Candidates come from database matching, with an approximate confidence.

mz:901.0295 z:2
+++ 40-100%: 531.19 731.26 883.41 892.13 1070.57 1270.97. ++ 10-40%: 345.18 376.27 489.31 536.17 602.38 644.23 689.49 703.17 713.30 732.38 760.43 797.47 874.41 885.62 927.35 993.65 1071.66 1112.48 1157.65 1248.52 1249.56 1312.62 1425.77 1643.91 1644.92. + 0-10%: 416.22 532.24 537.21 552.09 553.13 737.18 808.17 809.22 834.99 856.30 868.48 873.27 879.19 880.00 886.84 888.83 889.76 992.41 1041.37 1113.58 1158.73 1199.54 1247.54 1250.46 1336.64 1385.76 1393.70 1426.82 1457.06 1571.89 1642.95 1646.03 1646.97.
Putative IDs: {"(+229.16)-DADLSPVNASIIK(+229.16)": 0.99}
PTMs: a TMT 6/10/11-plex tag on the N-terminus and a TMT 6/10/11-plex tag on K13; Formula: C74[13C]8H139N17[15N]2O25; Precursor error: +2.5 ppm; Matched intensity: 67%; Bond coverage: 11 of 12; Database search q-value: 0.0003; Measured neutral mass: 1800.044 Da; Stretches of unproven order: P6-V7
Fragment ions: 376.27 y(1), 489.31 y(2), 602.38 y(3), 689.49 y(4), 760.43 y(5), 874.41 y(6), 1070.57 y(8), 1157.65 y(9), 1270.97 y(10), 1385.76 y(11), 345.18 b(1), 416.22 b(2), 531.19 b(3), 644.23 b(4), 731.26 b(5), 927.35 b(7), 1041.37 b(8), 1112.48 b(9), 1199.54 b(10), 1312.62 b(11), 1425.77 b(12), 713.30 b(5)-H2O, 892.13 prec-H2O 2+, 532.24 b(3) M+1, 732.38 b(5) M+1, 1071.66 y(8) M+1, 1113.58 b(9) M+1, 1158.73 y(9) M+1, 1426.82 b(12) M+1

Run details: Taxon: Homo sapiens. The sample: material: cells (streptavidin-enriched proximity-labeled proteins); genotype: doxycycline-inducible AT1R-APEX overexpression; extract: biotin-streptavidin enrichment; method: TMT multiplexed labeling, Orbitrap. Digest: trypsin. Peptides were fragmented with CID. Fragment tolerance: 0.5 m/z.